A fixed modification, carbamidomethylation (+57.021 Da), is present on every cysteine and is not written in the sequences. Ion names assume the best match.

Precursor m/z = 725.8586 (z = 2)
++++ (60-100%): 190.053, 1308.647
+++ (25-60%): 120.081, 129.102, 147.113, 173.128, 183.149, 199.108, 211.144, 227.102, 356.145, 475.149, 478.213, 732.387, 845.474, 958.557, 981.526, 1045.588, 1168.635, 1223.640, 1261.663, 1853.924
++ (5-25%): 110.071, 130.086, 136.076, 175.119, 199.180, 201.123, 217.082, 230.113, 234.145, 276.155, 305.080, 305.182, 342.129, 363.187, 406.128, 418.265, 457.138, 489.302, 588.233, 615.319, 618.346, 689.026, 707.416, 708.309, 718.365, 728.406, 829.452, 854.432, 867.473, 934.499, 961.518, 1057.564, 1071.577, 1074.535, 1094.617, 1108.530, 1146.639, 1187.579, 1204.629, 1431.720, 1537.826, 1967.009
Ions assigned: 129.10 is y1-H2O, 130.09 is y1-NH3, 147.11 is y1, 190.05 is b1, 234.15 is y2, 305.08 is b2, 305.18 is y3, 342.13 is b3-CH4SO, 406.13 is b3, 418.27 is y4, 475.15 is b4-H2O, 489.30 is y5, 588.23 is b5-H2O, 618.35 is y6, 732.39 is y7, 845.47 is y8, 958.56 is y9, 1045.59 is y10, 1146.64 is y11, 1261.66 is y12
Match: [+42.0106]-M[+15.9949]DTSLLNEALASK (confidence 0.99)
Modifications: acetylation on the N-terminus and oxidation on M1
Theoretical neutral mass: 1449.7021 Da
Matched intensity: 41%
Observed mass: 1449.703 Da

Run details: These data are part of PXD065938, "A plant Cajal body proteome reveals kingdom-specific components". The sample was obtained from Nicotiana benthamiana. Conditions of this sample: material: leaf nuclear fractions and isolated Cajal bodies; extract: fluorescence-activated sorted nuclei and particles, crosslink reversed; method: label-free, Orbitrap Exploris 480, top20 HCD; pooled peak list. Proteins were proteolysed with trypsin. Note that fragments of known charge are reported as if singly charged.